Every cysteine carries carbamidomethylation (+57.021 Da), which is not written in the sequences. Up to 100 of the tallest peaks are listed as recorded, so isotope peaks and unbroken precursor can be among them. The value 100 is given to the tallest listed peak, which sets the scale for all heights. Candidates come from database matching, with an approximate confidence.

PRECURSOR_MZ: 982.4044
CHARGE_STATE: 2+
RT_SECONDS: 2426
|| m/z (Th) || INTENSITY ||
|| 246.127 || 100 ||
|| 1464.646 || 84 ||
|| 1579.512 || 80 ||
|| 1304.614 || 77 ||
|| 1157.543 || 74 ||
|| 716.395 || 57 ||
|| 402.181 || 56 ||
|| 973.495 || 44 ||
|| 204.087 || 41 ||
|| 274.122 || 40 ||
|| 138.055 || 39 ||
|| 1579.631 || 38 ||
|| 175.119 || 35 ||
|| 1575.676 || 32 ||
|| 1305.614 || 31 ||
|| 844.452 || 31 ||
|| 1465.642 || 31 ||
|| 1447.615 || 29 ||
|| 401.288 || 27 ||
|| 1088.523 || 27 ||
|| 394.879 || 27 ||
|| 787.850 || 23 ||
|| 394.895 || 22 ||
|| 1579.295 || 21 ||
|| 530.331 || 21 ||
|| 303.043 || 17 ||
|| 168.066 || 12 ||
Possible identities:
1. CLQCFS(+79.97)DEQGEELLR (0.99)
Modifications: phosphorylation on S6 | Formula: C77H123N22O32PS2 | Bonds covered: 9 of 14 | From protein: TNFAIP3-interacting protein 2 (TNIP2, Q8NFZ5) | Residues: 408-422 | Observed mass: 1962.794 Da | Cleavage: one end was not made by the enzyme | Order not fixed by the main ion series: C1-L2, C4-S6, G10-E11
Ions assigned: y1 at 175.119 | y3 at 401.288 | y4 at 530.331 | y6 at 716.395 | y7 at 844.452 | y8 at 973.495 | y9 at 1088.523 | b2 at 274.122 | b3 at 402.181 | y10-H3PO4 at 1157.543 | y11-H3PO4 at 1304.614 | y12-H3PO4 at 1464.646 | a2 at 246.127 | y11-H3PO4 iso1 at 1305.614 | y12-H3PO4 iso1 at 1465.642

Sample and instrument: The sample was prepared from Homo sapiens. Conditions of this sample: strain: U2OS; material: cells; genotype: stable HA-RelA expression; treatment: etoposide; dose: 50 µM; time: 60 min; medium: DMEM with 10% FBS; extract: anti-HA RelA immunoprecipitation, TiO2 phosphopeptide enrichment. Enzymatic digestion was performed using trypsin. Instrument used: Q Exactive HF. Fragmentation used: HCD.